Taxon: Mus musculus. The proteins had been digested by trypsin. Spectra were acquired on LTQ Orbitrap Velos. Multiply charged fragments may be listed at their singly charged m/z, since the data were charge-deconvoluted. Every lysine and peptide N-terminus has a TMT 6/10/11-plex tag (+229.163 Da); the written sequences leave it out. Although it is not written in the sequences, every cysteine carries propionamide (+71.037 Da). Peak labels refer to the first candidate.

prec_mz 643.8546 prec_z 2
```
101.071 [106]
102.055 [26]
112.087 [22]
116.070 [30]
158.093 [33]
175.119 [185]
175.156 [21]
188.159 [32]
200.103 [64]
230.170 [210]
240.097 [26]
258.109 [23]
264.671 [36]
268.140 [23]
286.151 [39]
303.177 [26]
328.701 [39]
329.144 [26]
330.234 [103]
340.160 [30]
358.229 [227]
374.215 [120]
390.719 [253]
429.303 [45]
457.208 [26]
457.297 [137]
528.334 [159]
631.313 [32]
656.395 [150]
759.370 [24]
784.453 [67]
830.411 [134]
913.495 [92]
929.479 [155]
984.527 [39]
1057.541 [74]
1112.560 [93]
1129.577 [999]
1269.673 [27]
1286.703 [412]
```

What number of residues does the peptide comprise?
Residue count: 9.

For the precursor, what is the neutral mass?
1285.695 Da, obtained as 2 × (m/z − 1.00728).

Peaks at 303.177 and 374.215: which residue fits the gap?
With a residue mass of 71.037, alanine (A) matches the gap of 71.038.

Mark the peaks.
175.119 is y1 +R; 303.177 is y2 +Q; 374.215 is y3 +A; 631.313 is y5 +QE; 759.370 is y6 +Q; 830.411 is y7 +A; 929.479 is y8 +V; 358.229 is b1 +Q; 457.297 is b2 +V; 528.334 is b3 +A; 656.395 is b4 +Q; 784.453 is b5 +Q; 913.495 is b6 +E; 984.527 is b7 +A; 158.093 is y1-NH3; 286.151 is y2-NH3; 330.234 is a1; 429.303 is a2; 1286.703 is prec; 200.103 is internal AQ; 240.097 is internal QE-H2O; 258.109 is internal QE; 329.144 is internal QEA; 101.071 is Q immonium; 102.055 is E immonium; 112.087 is R-NH3 immonium; 230.170 is intact tag

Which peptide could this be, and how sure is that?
{"QVAQQEAQR": "99%"}

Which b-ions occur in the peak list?
b1, b2, b3, b4, b5, b6 and b7.